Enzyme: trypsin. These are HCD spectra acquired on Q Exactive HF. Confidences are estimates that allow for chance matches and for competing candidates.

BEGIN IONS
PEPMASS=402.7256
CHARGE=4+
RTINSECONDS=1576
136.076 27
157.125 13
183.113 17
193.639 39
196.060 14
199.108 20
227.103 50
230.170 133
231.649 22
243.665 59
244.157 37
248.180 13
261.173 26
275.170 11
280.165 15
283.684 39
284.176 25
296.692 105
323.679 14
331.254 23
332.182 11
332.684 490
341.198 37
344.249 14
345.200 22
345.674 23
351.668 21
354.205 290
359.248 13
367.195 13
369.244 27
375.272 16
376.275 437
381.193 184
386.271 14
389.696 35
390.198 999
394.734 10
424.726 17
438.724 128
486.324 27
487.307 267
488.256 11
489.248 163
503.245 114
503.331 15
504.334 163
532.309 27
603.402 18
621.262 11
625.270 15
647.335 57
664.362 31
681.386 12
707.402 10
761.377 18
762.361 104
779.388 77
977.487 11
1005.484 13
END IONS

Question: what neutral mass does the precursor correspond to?
1606.873 Da, obtained as 4 × (m/z − 1.00728).

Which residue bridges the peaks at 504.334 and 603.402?
Peak-to-peak difference 99.068; matches valine (V), residue mass 99.068.

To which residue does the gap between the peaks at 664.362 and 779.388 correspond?
gap=115.026; residue=aspartate (D); residue mass=115.027

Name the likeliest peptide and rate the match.
  (tmt)-RYDDPEVQK(tmt) - 99%

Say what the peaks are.
136.076	Imm-Y
193.639	b1++
199.108	internal PE-CO
227.103	internal PE
230.170	whole tag
244.157	y2-NH3++
275.170	b2++
323.679	b3-H2O++
332.684	b3++
359.248	y1-NH3
376.275	y1
381.193	b4-H2O++
386.271	b1
390.198	b4++
438.724	b5++
486.324	y2-H2O
487.307	y2-NH3
503.245	b6++
504.334	y2
532.309	b2-NH3
603.402	y3
647.335	b3-NH3
664.362	b3
761.377	b4-H2O
762.361	b4-NH3
779.388	b4
977.487	a6
1005.484	b6

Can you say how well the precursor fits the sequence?
The calculated m/z comes out at 402.7253, for an error of +0.8 ppm.

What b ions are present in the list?
b1, b2, b3, b4, b5 and b6.